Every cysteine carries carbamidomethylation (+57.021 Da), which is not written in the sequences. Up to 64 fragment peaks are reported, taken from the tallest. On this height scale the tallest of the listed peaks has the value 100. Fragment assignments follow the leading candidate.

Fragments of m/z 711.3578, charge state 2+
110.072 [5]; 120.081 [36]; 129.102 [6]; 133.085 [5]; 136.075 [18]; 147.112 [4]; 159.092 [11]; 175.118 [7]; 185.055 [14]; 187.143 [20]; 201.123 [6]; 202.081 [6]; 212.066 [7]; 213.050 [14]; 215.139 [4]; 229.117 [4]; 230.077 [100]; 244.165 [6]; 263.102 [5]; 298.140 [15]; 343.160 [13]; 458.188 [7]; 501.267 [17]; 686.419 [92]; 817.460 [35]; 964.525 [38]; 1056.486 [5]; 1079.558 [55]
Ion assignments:
b2 230.077
y6 686.419
y9 1079.558
y8 964.525
immonium F 120.081
y7 817.460
int. TI-CO 187.143
b2-NH3 213.050
b3 343.160
y1 175.118
b4 458.188
b2-H2O 212.066
a2 202.081
int. LS 201.123
int. DF 263.102
int. ID 229.117
int. TI 215.139
Best match: DNIDFMPTILSR - 99%
PTMs: none; Elemental formula: C62H100N16O20S; Mass error: -0.7 ppm; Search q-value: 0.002; From protein: DNA replication licensing factor MCM5 (MCM5, P33992); Position in protein: 502-513; Precursor neutral mass: 1420.701 Da; Specificity: one end was not made by the enzyme

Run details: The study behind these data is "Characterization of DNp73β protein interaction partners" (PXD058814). This sample is of Homo sapiens origin. The proteins underwent trypsin digestion. Run on Q Exactive HF, fragmented with HCD.